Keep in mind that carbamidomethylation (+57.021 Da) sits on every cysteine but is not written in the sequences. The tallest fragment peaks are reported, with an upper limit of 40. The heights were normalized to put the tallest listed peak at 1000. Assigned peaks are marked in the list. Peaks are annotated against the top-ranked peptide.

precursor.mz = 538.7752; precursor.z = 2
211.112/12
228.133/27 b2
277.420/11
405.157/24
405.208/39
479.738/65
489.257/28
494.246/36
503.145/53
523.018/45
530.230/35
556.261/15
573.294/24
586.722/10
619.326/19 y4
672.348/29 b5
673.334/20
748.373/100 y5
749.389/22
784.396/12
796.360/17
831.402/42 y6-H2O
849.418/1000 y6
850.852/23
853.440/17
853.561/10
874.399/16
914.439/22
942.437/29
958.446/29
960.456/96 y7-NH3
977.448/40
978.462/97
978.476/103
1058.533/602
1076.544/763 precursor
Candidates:
1. VQTEK(hib)EEK | medium
2. VQTEKEEK(hib) | very low
Protein's organism: Mus musculus

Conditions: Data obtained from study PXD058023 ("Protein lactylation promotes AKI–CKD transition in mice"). Sample: Mus musculus. Experimental condition: material: kidney. Proteolysis was carried out with trypsin. Note that the instrument was timsTOF Pro. Charge deconvolution was applied to those fragments whose charge was readable.